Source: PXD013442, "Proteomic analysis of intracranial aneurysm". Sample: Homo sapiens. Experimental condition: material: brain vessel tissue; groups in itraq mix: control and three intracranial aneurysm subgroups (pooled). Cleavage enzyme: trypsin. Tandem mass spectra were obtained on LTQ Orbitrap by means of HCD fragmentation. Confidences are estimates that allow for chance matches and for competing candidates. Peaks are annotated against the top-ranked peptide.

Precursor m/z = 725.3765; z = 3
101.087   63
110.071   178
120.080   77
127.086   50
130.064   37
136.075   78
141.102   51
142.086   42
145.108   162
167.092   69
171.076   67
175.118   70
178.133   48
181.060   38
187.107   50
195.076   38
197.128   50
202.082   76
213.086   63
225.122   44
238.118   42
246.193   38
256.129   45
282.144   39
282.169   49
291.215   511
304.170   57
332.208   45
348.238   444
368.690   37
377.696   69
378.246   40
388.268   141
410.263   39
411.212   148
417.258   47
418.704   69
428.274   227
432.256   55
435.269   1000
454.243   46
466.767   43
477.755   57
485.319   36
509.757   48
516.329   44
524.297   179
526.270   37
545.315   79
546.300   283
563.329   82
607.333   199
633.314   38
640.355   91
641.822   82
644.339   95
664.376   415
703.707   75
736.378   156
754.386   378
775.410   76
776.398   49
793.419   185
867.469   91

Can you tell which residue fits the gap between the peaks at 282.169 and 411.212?
The two peaks differ by 129.043; this matches glutamate (E), residue mass 129.043.

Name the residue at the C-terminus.
Residue: lysine (K).

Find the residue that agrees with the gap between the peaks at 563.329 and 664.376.
For a gap of 101.047, the match is threonine (T), with residue mass 101.048.

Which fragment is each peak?
291.215 → y1+
348.238 → y2+
435.269 → y3+
563.329 → y4+
664.376 → y5+
793.419 → y6+
282.169 → b1+
411.212 → b2+
524.297 → b3+
754.386 → b5+
377.696 → b5++
867.469 → b6+
477.755 → b7++
641.822 → b10++
417.258 → y3-H2O+
545.315 → y4-H2O+
546.300 → y4-NH3+
776.398 → y6-NH3+
607.333 → b4-H2O+
304.170 → b4-H2O++
736.378 → b5-H2O+
368.690 → b5-H2O++
633.314 → b10-NH3++
202.082 → int SN
110.071 → immonium H
145.108 → tag ion

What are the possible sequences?
[+144.1021]-HELTEISNVDVETQSGK[+144.1021] [very strong, 99%]

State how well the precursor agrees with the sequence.
Using the theoretical m/z of 725.3775, one obtains an error of -1.4 ppm.

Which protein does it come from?
Neuroblast differentiation-associated protein AHNAK (AHNAK, Q09666), residues 187 to 203.

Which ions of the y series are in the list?
y1, y2, y3, y4, y5 and y6.